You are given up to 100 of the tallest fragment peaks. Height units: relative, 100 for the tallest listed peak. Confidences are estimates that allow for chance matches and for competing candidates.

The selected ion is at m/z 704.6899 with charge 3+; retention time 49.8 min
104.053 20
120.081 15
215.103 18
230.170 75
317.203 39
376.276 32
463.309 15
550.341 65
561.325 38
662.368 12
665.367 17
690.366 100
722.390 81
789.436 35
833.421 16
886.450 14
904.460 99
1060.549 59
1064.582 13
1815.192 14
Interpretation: (tmt)-SPFEVDVGMAQGDSSK(tmt) (confidence 99%)
Mods: a TMT 6/10/11-plex tag on the N-terminus and a TMT 6/10/11-plex tag on K16 | Calculated monoisotopic mass: 2111.0611 Da | Bond coverage: 11 of 15 | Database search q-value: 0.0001 | Protein match: Filamin-A isoform X1 (flna, A0A8M3AYA1) | Residues whose order the peaks leave open: P2-F3, V7-G8, M9-Q11
Identified fragments: 690.366 b4, 904.460 b6, 722.390 y5, 230.170 intact tag, 550.341 y3, 1060.549 b8, 317.203 b1, 561.325 b3, 789.436 b5, 376.276 y1, 104.053 immonium M, 215.103 internal-VD, 665.367 y4, 833.421 y6-NH3, 463.309 y2, 120.081 immonium F, 886.450 b6-H2O, 662.368 a4

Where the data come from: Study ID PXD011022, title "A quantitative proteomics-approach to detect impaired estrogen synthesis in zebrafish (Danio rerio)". organism=Danio rerio. Recorded for this sample: material: liver; time: 21 days exposure. Proteolysis was carried out with trypsin. The experiment used Q Exactive as its mass spectrometer.